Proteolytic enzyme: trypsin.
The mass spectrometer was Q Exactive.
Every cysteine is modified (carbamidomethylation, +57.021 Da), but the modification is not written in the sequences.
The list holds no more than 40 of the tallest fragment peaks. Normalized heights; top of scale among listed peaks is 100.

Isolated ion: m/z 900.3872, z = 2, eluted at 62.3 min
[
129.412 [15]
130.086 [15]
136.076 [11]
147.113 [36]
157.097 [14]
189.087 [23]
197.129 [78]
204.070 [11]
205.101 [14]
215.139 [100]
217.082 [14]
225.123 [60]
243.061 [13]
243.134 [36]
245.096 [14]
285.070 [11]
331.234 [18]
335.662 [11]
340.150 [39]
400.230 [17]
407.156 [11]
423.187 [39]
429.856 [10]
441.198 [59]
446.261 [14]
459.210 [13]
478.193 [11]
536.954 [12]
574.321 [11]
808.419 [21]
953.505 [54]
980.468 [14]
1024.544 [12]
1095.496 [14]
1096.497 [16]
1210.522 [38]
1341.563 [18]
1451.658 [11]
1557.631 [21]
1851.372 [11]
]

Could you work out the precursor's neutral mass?
The neutral mass is 1798.760 Da, from (m/z − 1.00728) × 2.

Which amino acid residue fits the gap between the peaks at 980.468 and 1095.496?
The residue matching the gap of 115.028 is aspartate (D), residue mass 115.027.

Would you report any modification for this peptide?
The answer is no.

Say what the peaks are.
y1 at 147.113, y3 at 331.234, y4 at 446.261, y5 at 574.321, y7 at 808.419, y9 at 980.468, y10 at 1095.496, y11 at 1210.522, y12 at 1341.563, y14 at 1557.631, b2 at 243.134, b4 at 459.210, y1-NH3 at 130.086, b2-H2O at 225.123, b3-H2O at 340.150, b4-H2O at 441.198, a2 at 215.139, internal-DT-CO at 189.087, internal-DT at 217.082, internal-YQD at 407.156, internal-DAYQ at 478.193, imm. Y at 136.076, y10 isotope at 1096.497

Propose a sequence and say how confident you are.
  ELDTMDDGDAYQDALK (0.99)